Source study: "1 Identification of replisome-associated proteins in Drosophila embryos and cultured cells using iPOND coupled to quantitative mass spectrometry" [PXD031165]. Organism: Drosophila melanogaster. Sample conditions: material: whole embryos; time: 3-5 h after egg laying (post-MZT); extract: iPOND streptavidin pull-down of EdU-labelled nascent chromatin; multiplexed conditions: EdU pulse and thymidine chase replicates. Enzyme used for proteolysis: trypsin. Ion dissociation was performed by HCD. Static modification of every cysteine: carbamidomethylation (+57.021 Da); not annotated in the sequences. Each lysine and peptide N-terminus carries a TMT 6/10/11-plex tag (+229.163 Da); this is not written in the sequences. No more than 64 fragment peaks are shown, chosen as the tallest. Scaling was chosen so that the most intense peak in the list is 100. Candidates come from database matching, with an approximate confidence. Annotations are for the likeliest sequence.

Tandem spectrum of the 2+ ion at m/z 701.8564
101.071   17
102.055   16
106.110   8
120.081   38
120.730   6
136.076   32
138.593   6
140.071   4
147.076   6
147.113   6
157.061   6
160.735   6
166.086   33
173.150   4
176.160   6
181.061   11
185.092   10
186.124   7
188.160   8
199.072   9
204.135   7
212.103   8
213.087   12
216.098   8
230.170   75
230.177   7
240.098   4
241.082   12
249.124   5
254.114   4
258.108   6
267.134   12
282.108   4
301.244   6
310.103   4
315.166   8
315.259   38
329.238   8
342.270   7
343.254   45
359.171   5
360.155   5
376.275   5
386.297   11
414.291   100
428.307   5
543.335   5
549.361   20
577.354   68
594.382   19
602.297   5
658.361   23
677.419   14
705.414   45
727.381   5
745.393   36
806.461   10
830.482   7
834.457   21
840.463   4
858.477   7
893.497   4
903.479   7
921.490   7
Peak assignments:
mz,ion
101.071,imm(Q)
102.055,imm(E)
120.081,imm(F)
136.076,imm(Y)
166.086,y(1)
216.098,int. SQ
230.170,whole tag
240.098,int. QE-H2O
249.124,y(2)-H2O
258.108,int. QE
267.134,y(2)
315.259,a(1)
343.254,b(1)
386.297,a(2)
414.291,b(2)
549.361,a(3)
577.354,b(3)
677.419,a(4)
705.414,b(4)
806.461,a(5)
834.457,b(5)
893.497,a(6)
903.479,b(6)-H2O
921.490,b(6)
Potential peptides: {"IAYQESSQTF": "almost certain, 99%"}
Mods: only the fixed ones; Molecular formula: C60[13C]4H96N13[15N]O21; Precursor mass error: +0.2 ppm; Taxon: Drosophila melanogaster; Order taken from the database: S7-Q8